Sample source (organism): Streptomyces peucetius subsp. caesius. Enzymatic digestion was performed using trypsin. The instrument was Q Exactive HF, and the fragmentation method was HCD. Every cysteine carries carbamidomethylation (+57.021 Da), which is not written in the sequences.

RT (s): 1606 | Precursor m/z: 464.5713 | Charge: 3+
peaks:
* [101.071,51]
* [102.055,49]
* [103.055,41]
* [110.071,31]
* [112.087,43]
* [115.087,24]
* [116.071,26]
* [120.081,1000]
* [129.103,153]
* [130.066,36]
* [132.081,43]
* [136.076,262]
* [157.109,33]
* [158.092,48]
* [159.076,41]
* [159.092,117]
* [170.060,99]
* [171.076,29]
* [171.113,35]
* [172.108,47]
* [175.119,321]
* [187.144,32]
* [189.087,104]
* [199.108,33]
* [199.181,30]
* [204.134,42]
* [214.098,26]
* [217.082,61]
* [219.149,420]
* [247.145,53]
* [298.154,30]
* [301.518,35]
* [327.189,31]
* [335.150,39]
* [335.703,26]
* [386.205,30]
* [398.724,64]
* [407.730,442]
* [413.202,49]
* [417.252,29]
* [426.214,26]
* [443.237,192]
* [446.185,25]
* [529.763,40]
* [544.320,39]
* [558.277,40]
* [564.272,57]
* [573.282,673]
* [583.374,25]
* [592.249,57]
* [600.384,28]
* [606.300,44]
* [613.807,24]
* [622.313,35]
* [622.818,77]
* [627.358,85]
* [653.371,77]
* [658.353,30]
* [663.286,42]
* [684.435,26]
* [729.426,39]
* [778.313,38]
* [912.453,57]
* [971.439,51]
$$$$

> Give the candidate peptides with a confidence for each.
#1 FVSEDGSPRLER (99%)

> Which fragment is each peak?
imm. E at 102.055; imm. R-NH3 at 112.087; imm. F at 120.081; y1-H2O at 157.109; y1-NH3 at 158.092; y1 at 175.119; int SE-CO at 189.087; int SE at 217.082; a2 at 219.149; b2 at 247.145; y5-NH3²⁺ at 327.189; y5²⁺ at 335.703; y7-H2O²⁺ at 398.724; y7²⁺ at 407.730; y3 at 417.252; y9²⁺ at 529.763; y10-H2O²⁺ at 564.272; y10²⁺ at 573.282; y11-H2O²⁺ at 613.807; y11²⁺ at 622.818; y5-NH3 at 653.371; y8-NH3 at 912.453

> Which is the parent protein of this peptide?
DUF3618 domain-containing protein (OGH68_13125, A0ABY6I5R4), residues 71 to 82.

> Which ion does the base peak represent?
At m/z 120.081 the ion is imm. F, which denotes the immonium ion of phenylalanine.

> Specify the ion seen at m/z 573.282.
That peak, m/z 573.282, is y10²⁺: the last 10 residues (SEDGSPRLER), charge 2+.

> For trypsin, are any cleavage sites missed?
1, namely after R9.